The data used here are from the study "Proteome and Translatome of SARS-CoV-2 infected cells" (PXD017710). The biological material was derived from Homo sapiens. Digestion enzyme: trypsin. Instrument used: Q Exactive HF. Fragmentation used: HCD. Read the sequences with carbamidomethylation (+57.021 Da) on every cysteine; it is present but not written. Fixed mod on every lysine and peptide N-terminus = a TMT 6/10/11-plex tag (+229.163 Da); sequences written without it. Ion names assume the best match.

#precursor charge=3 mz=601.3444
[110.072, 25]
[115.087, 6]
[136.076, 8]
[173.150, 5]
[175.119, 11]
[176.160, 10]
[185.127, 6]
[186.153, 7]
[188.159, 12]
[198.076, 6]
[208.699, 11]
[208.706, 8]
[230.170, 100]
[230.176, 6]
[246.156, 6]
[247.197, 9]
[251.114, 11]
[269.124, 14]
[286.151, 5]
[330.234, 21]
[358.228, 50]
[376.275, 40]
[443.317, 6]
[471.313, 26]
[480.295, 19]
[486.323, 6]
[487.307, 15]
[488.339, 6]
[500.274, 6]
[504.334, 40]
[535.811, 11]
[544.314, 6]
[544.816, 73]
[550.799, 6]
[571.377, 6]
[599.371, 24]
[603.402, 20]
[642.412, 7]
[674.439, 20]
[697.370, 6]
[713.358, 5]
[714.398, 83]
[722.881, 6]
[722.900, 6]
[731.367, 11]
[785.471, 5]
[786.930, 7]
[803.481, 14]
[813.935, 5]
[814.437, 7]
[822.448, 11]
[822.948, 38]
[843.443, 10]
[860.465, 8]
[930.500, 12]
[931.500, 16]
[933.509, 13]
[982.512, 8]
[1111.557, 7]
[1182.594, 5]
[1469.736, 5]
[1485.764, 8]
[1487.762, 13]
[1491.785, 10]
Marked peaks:
mz,ion
376.275,y1
504.334,y2
603.402,y3
674.439,y4
803.481,y5
480.295,y6^2
544.816,y7^2
722.900,y10^2
358.228,b1
471.313,b2
599.371,b3
714.398,b4
843.443,b5
500.274,b6^2
486.323,y2-H2O
487.307,y2-NH3
785.471,y5-H2O
535.811,y7-H2O^2
697.370,b4-NH3
982.512,b6-NH3
1111.557,b7-NH3
1182.594,b8-NH3
330.234,a1
443.317,a2
571.377,a3
286.151,internal-ER
230.170,intact tag
Possible identities:
- QLQDEREAVQK	very strong, 99%
Mods: only the fixed ones
Monoisotopic mass: 1801.0100 Da
Backbone bonds with an ion: 10 of 10
Protein match: Isoform 2 of Spectrin beta chain, non-erythrocytic 1 (SPTBN1, Q01082-3)